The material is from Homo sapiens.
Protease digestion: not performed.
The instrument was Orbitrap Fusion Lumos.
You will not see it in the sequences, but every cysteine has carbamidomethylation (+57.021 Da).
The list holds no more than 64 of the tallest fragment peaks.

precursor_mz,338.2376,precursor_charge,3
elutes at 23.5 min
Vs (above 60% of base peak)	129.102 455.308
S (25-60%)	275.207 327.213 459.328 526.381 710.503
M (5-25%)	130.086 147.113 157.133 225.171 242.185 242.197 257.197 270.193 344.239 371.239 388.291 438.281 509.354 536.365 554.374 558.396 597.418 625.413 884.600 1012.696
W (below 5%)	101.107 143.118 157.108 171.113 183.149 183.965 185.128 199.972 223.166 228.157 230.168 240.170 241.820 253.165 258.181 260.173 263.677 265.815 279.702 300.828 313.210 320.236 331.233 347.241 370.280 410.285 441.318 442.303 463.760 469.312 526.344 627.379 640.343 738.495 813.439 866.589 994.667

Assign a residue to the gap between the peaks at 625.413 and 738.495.
Spacing 113.082 -> leucine or isoleucine (L/I), residue mass 113.084.

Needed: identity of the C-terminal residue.
Lysine, i.e. K.

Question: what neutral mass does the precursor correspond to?
1011.691 Da = 3 × (m/z − 1.00728).

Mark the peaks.
y(1) +K 147.113, y(2) +K 275.207, y(3) +I 388.291, y(4) +A 459.328, y(4) 2+ 230.168, y(5) +V 558.396, y(5) 2+ 279.702, b(2) +RI 270.193, b(3) +G 327.213, b(4) +K 455.308, b(4) 2+ 228.157, b(5) +V 554.374, b(6) +A 625.413, b(6) 2+ 313.210, b(7) +I 738.495, b(8) +K 866.589, y(1)-H2O 129.102, y(1)-NH3 130.086, y(2)-H2O 257.197, y(2)-NH3 258.181, y(3)-H2O 370.280, y(4)-H2O 441.318, y(4)-NH3 442.303, b(2)-NH3 253.165, b(4)-NH3 438.281, b(5)-H2O 536.365, a(2) 242.197, a(5) 526.381, a(6) 597.418, a(7) 710.503, precursor 1012.696, internal IG-CO 143.118, internal AI-CO 157.133, internal IG 171.113, internal AI 185.128, internal IK 242.185, imm K 101.107

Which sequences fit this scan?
{"RIGKVAIKK": 0.99}